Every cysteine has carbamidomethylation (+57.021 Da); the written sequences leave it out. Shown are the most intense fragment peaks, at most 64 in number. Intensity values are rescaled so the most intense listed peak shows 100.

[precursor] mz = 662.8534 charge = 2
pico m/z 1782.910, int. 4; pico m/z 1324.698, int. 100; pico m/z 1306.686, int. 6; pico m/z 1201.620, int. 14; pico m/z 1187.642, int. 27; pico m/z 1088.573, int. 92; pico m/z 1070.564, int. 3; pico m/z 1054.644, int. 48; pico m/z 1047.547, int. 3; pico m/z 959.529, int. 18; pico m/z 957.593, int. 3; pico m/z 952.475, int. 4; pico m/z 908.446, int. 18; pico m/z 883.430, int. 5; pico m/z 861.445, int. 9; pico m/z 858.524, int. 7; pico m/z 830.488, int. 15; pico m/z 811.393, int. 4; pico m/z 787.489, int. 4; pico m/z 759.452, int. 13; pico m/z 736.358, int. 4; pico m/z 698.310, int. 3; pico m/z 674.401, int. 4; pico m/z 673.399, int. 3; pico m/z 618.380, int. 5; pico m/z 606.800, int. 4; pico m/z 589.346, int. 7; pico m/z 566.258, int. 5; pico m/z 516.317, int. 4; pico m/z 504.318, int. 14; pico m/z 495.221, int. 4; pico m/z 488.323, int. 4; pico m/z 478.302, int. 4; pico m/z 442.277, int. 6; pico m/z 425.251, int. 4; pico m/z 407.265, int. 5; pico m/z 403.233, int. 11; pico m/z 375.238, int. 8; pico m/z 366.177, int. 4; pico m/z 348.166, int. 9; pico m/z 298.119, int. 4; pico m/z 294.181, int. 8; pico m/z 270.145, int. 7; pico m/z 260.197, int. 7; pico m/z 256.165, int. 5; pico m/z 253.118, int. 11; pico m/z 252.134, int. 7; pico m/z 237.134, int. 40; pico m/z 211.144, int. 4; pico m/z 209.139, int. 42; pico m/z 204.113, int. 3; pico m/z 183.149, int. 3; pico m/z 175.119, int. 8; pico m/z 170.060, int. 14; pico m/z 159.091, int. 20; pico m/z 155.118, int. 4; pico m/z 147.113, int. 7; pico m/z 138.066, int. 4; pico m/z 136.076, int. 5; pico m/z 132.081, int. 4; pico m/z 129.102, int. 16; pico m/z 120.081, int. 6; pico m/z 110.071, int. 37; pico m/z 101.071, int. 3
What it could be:
1. HVEEAGIFPGLR | almost certain, 99%
Chemical formula: C60H93N17O17 | Calculated mass: 1323.6935 Da | Bonds covered: 8 of 11 | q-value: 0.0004 | Protein match: Small ribosomal subunit protein bS1c (LOC104248747, A0A1U7YJQ4) | Position in protein: 141-152 | Neutral mass: 1323.692 Da | Residues whose order the peaks leave open: G6-I7, P9-L11
Assignments: H immonium (110.071) | F immonium (120.081) | y1 (175.119) | a2 (209.139) | b2 (237.134) | b3-H2O (348.166) | b3 (366.177) | y4-NH3 (425.251) | y4 (442.277) | b4 (495.221) | b5 (566.258) | y5 (589.346) | b7 (736.358) | y7 (759.452) | y8 (830.488) | b8 (883.430) | y9 (959.529) | y10-H2O (1070.564) | y10 (1088.573) | y11 (1187.642) | p (1324.698)

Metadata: The specimen is from Nicotiana benthamiana. Recorded for this sample: material: leaf nuclear fractions and isolated Cajal bodies; extract: fluorescence-activated sorted nuclei and particles, crosslink reversed; method: label-free, Orbitrap Exploris 480, top20 HCD; pooled peak list. The digestion used trypsin. Fragments with a clear isotope pattern were recalculated as singly charged ions.